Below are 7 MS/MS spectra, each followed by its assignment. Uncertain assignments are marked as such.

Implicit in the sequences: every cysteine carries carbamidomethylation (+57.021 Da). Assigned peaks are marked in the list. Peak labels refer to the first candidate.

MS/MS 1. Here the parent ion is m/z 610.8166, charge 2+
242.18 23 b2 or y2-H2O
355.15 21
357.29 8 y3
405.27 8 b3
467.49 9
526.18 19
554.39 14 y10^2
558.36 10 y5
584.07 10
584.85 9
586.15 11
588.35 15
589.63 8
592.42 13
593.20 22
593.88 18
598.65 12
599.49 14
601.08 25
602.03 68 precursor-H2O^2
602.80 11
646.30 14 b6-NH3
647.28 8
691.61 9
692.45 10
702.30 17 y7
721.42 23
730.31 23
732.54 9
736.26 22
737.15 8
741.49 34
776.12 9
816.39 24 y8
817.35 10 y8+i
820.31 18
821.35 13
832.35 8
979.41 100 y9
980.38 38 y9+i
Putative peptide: LQYNGSSNPLK
ID confidence: firm, 99%
PTMs: none
Molecular formula: C53H85N15O18
Mass error: -0.9 ppm
Explained intensity: 45%
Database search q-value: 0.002

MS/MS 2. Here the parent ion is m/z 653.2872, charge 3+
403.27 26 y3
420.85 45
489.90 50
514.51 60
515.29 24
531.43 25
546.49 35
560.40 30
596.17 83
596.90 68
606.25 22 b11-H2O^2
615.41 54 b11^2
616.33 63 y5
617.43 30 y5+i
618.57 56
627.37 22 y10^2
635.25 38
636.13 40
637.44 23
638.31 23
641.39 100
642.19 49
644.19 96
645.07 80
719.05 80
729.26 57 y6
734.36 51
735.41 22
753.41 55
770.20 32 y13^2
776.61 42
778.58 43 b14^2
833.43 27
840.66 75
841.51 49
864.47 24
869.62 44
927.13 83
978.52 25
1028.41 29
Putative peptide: ACTSGDLCSNYLNVNNR
ID confidence: good, 90%
PTMs: only the fixed ones
Molecular formula: C77H124N26O30S2
Mass error: -1.0 ppm
Explained intensity: 19%
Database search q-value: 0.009
Protein: Metabotropic glutamate receptor 2 (CGI_10007225, K1QQK5)
Protein's organism: Magallana gigas

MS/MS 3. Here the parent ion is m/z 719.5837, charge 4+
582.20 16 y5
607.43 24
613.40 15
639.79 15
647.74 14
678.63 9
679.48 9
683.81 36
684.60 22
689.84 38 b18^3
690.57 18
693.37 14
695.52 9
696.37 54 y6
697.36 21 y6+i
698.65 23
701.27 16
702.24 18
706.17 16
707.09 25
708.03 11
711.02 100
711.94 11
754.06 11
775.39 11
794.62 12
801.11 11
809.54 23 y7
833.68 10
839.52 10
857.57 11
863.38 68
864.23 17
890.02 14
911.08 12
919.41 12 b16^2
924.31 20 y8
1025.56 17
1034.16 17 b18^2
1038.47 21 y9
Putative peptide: CQADVEATRDKYEASLNDLNSYNAK
ID confidence: good, 90%
PTMs: only the fixed ones
Molecular formula: C119H187N35O46S
Mass error: -1.2 ppm
Explained intensity: 27%
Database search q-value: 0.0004

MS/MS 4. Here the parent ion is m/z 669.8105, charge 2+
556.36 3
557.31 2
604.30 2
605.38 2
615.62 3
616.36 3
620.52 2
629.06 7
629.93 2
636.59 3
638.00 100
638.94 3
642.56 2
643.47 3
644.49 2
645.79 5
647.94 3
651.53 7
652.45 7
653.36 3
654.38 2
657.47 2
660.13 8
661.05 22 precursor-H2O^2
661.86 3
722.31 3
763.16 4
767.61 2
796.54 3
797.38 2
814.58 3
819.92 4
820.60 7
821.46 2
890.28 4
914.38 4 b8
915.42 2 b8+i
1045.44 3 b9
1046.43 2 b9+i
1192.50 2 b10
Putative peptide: RDGTLQNEMM(+15.99)K
ID confidence: fair, 75%
Not ruled out: RDGTLQNEM(+15.99)MK [speculative, 10%]
Same sequence; the site is what is uncertain.
Protein: Alpha-actinin, sarcomeric (CGI_10003110, K1RH58)
Protein's organism: Magallana gigas

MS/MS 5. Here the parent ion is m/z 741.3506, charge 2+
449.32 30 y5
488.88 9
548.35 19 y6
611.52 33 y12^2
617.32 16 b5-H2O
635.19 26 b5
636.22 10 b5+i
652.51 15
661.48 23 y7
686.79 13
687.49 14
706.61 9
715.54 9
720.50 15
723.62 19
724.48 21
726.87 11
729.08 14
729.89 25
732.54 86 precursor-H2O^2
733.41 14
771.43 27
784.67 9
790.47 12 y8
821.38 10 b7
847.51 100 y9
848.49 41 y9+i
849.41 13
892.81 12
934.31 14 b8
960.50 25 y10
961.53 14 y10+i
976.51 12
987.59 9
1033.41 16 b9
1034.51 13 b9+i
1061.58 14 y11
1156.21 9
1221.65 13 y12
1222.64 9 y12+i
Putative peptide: MECTLGEIVSAGSK
ID confidence: firm, 99%
PTMs: only the fixed ones
Molecular formula: C60H104N16O23S2
Mass error: -2.4 ppm
Explained intensity: 65%
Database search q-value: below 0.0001

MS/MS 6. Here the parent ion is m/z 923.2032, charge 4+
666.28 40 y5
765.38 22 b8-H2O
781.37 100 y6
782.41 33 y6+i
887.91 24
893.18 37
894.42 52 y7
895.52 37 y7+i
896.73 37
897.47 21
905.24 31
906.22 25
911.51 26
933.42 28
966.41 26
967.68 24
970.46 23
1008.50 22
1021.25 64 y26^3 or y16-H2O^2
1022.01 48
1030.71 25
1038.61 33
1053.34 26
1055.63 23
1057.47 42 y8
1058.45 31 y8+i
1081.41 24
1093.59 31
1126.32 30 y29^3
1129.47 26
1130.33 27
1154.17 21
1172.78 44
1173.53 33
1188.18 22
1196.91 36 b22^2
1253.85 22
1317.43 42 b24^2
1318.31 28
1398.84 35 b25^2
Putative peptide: LTVVDTPGFGDSLNSQDCFKPIIQYIDSQFER
ID confidence: good, 90%
PTMs: only the fixed ones
Molecular formula: C164H249N41O54S
Mass error: +3.2 ppm
Explained intensity: 43%
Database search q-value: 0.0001

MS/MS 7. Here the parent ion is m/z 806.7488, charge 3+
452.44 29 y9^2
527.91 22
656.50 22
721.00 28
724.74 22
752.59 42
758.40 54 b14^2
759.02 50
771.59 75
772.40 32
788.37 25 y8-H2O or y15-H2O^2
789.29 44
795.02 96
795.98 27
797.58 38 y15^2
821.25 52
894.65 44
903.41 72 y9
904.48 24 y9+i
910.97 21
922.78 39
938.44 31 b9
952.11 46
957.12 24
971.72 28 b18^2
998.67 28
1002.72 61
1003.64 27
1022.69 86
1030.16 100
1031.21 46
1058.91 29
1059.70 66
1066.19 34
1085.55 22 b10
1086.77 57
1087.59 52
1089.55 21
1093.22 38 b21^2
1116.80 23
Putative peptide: IGVSPEEILFLTDTPEEATAASK
ID confidence: tentative, 60%

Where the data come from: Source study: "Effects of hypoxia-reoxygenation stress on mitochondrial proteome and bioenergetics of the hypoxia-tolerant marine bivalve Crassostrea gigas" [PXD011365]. The origin of the sample is Magallana gigas. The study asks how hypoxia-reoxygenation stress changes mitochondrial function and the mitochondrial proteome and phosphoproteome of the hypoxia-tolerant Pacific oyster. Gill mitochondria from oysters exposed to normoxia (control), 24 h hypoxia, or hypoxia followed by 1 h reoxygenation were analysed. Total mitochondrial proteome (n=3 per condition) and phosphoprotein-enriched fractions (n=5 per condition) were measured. Digested with trypsin. Fragments were measured at unit resolution, so match them within 0.5 m/z.